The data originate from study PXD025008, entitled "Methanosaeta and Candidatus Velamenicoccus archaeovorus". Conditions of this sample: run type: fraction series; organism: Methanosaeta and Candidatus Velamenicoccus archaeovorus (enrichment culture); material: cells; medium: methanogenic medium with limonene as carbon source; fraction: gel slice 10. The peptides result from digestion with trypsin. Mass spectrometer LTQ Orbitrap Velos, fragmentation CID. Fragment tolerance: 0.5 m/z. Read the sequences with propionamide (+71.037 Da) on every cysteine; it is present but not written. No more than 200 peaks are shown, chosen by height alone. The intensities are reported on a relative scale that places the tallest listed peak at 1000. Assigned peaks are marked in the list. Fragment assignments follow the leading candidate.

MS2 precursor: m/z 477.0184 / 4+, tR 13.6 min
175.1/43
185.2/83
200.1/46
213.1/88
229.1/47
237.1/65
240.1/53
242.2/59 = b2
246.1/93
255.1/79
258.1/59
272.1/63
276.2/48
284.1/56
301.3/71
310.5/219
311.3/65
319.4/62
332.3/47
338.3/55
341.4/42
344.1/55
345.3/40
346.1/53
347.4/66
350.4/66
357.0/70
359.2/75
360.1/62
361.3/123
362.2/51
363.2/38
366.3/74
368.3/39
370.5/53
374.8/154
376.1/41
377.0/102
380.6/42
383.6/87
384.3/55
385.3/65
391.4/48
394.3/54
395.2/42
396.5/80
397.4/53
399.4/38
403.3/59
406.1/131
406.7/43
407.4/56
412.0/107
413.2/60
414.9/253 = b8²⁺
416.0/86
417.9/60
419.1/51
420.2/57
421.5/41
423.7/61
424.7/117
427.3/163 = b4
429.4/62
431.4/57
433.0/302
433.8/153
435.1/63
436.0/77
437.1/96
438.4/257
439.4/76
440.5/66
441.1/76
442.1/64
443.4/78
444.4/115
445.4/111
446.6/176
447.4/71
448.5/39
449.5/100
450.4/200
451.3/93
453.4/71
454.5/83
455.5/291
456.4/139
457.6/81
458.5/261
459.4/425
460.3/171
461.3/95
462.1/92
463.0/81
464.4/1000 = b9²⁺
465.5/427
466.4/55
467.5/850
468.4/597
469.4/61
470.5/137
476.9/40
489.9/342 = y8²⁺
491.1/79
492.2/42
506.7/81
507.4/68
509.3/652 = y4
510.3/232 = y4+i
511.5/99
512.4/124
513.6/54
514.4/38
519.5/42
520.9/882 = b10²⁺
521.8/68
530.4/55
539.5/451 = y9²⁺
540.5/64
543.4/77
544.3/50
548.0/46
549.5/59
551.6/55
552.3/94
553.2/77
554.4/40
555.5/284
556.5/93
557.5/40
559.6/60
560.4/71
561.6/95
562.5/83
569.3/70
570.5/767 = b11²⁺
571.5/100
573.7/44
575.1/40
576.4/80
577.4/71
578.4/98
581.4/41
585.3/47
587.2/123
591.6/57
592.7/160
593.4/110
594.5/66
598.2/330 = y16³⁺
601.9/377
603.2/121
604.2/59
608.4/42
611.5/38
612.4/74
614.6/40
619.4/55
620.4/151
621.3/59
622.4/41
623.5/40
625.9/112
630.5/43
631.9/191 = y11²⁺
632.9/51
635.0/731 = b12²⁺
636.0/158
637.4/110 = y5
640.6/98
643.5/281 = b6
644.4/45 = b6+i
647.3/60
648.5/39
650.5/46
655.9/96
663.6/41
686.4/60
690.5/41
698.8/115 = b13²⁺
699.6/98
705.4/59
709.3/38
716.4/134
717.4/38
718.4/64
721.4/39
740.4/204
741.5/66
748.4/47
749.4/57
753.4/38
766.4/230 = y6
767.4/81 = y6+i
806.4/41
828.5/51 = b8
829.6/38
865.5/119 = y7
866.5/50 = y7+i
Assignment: LKKGSEGQVIVEQPQHK
Posterior probability: 0.99
Competing matches: none
Modified residues: none
Chemical formula: C83H141N25O26
Monoisotopic mass: 1904.0480 Da
Mass error: -1.8 ppm
Bond coverage: 10 of 16
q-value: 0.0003
Residues the ladder does not order: K3-G4, S5-E6, G7-Q8, P14-K17